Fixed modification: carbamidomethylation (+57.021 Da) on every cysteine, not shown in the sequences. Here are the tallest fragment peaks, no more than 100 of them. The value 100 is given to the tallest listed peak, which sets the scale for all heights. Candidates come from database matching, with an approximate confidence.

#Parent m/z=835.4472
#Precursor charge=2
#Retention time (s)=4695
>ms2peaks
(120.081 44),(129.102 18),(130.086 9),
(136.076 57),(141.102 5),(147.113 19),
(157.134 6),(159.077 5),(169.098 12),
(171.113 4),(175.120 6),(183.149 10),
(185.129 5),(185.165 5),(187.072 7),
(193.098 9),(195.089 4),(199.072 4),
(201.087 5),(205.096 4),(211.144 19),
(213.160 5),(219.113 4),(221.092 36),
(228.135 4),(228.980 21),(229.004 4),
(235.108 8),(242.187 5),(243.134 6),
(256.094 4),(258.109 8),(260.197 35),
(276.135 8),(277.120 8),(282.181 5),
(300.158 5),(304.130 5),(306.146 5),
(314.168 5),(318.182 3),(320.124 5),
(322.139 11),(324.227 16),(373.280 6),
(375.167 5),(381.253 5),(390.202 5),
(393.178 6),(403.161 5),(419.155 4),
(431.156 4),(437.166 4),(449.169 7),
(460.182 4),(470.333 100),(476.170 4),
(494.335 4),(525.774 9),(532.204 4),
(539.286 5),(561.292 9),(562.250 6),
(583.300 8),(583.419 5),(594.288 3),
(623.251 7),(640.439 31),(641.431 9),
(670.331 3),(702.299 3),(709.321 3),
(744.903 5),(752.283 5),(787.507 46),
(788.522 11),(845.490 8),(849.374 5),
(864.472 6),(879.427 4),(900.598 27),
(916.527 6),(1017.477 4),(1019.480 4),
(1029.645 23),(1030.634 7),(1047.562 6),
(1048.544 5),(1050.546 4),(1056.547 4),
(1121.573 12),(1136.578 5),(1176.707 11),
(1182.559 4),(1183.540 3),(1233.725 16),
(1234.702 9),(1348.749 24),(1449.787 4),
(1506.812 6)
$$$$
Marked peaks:
| m/z | ion |
|---|---|
| 120.081 | imm F |
| 129.102 | y1-H2O |
| 130.086 | y1-NH3 |
| 136.076 | imm Y |
| 147.113 | y1 |
| 159.077 | int GT |
| 171.113 | int GL |
| 183.149 | int LP-CO |
| 193.098 | a2 |
| 205.096 | int GF |
| 211.144 | int LP |
| 221.092 | b2 |
| 242.187 | y2-H2O |
| 243.134 | int EL |
| 260.197 | y2 |
| 277.120 | int FE |
| 304.130 | b3-H2O |
| 318.182 | int LFG |
| 320.124 | int N[+0.9840]GF |
| 322.139 | b3 |
| 324.227 | int LPI |
| 373.280 | y3 |
| 390.202 | int FEL |
| 419.155 | b4-H2O |
| 437.166 | b4 |
| 449.169 | int N[+0.9840]GFE |
| 470.333 | y4 |
| 583.419 | y5 |
| 623.251 | b6-H2O |
| 640.439 | y6 |
| 744.903 | y14-H2O^2 |
| 752.283 | b7-H2O |
| 787.507 | y7 |
| 900.598 | y8 |
| 1176.707 | y10 |
| 1183.540 | b11-NH3 |
| 1233.725 | y11 |
| 1348.749 | y12 |
| 1449.787 | y13 |
| 1506.812 | y14 |
Match: YGTN[+0.9840]GFELFGLPILK
Certainty: 0.99
Explained intensity: 64% | Backbone bonds with an ion: 13 of 14 | Observed mass: 1668.880 Da | Stretches of unproven order: F6-E7

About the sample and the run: Experimental condition: organism: Metallosphaera javensis and Candidatus Micrarchaeota ARM-1; material: whole cells; treatment: co-culture with symbiont ARM-1. The proteins had been digested by trypsin. Which instrument and fragmentation? Orbitrap Exploris 480 and HCD.